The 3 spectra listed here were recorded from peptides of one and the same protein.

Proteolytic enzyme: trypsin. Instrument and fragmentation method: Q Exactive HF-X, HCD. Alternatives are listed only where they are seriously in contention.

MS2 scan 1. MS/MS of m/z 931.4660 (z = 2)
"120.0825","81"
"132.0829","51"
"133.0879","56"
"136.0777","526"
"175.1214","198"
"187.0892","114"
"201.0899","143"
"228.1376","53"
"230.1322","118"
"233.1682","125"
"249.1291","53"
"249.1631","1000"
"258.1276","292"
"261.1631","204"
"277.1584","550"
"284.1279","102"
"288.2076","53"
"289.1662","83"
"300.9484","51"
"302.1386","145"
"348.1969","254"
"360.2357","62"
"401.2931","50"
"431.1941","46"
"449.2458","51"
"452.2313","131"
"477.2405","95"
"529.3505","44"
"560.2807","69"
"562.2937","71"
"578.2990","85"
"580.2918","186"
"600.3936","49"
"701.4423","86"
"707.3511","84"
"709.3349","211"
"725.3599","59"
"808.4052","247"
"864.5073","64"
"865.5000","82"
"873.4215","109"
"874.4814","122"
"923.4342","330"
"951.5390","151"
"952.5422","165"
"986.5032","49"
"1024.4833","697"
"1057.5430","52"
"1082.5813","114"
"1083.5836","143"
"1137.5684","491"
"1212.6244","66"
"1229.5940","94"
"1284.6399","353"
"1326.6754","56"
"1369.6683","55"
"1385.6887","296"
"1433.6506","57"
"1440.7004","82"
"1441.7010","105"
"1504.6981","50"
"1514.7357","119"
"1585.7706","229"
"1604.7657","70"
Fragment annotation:
175.1214: y1
289.1662: y2
452.2313: y3
580.2918: y4
709.3349: y5
808.4052: y6
923.4342: y7
1024.4833: y8
1137.5684: y9
1284.6399: y10
1385.6887: y11
1514.7357: y12
1585.7706: y13
277.1584: b2
348.1969: b3
477.2405: b4
725.3599: b6
560.2807: b5-H2O
707.3511: b6-H2O
249.1631: a2
449.2458: a4
201.0899: internal AE
233.1682: internal FL-CO
249.1291: internal TF
261.1631: internal FL
284.1279: internal AET-H2O
302.1386: internal AET
120.0825: Imm-F
136.0777: Imm-Y
Peptide matches:
#1 YIAETFLTDVEQYNR - 0.99

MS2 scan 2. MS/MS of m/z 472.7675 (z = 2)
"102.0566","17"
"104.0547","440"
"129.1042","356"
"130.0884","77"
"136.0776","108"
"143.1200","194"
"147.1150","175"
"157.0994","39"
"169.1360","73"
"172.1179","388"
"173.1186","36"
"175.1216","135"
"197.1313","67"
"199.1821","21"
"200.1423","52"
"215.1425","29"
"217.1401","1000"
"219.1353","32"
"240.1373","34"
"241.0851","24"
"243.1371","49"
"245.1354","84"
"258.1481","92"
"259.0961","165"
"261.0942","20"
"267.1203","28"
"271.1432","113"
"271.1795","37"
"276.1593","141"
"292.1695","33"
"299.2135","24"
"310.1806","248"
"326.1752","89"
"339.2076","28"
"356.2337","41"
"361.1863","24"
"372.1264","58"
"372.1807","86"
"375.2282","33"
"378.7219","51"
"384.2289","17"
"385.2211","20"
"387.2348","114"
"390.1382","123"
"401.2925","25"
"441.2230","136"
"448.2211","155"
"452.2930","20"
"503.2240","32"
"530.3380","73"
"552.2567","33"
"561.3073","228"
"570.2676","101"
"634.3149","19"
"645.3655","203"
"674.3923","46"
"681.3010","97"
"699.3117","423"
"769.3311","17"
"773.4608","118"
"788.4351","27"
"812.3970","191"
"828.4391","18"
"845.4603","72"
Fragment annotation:
175.1216: y1
361.1863: y3
448.2211: y4
561.3073: y5
674.3923: y6
788.4351: y7
845.4603: y8
157.0994: b2
271.1432: b3
384.2289: b4
828.4391: y8-NH3
129.1042: a2
356.2337: a4
Peptide matches:
#1 VGNILSADR - 0.99

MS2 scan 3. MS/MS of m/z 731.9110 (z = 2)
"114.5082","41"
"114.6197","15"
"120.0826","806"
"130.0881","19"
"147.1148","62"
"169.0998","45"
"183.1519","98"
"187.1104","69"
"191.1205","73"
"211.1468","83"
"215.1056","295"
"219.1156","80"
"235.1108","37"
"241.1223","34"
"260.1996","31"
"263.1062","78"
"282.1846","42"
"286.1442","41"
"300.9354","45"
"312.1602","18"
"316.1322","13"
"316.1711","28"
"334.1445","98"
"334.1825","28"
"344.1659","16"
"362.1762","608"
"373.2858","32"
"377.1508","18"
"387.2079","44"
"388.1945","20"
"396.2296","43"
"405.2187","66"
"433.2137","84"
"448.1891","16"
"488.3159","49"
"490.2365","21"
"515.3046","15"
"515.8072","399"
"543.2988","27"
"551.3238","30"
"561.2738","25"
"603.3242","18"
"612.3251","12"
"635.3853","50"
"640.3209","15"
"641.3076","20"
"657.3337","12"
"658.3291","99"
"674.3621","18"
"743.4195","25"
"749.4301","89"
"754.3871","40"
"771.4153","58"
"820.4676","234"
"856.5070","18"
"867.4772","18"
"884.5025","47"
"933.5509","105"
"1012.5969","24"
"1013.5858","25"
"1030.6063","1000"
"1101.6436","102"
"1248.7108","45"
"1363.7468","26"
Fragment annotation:
147.1148: y1
260.1996: y2
373.2858: y3
488.3159: y4
635.3853: y5
749.4301: y6
820.4676: y7
933.5509: y8
1030.6063: y9
515.8072: y9 2+
1101.6436: y10
551.3238: y10 2+
1248.7108: y11
1363.7468: y12
215.1056: b2
362.1762: b3
433.2137: b4
130.0881: y1-NH3
1012.5969: y9-H2O
1013.5858: y9-NH3
344.1659: b3-H2O
187.1104: a2
334.1825: a3
405.2187: a4
169.0998: internal AP
183.1519: internal PL-CO
191.1205: internal FA-CO
211.1468: internal PL
219.1156: internal FA
235.1108: internal DF-CO
263.1062: internal DF
282.1846: internal APL
316.1711: internal FAP
334.1445: internal DFA
377.1508: internal NFD
396.2296: internal PLAN
448.1891: internal ANFD
490.2365: internal NFDL
543.2988: internal PLANF
658.3291: internal PLANFD
120.0826: Imm-F
Peptide matches:
#1 VDFAPLANFDLLK - 0.99

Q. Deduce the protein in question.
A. Purine nucleoside phosphorylase DeoD-type (deoD, A0AAW8RFZ7, Carnobacterium divergens).

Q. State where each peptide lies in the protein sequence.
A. YIAETFLTDVEQYNR (27-41), VDFAPLANFDLLK (124-136), VGNILSADR (151-159).

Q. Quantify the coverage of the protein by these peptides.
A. Coverage = 37/236 residues = 16%.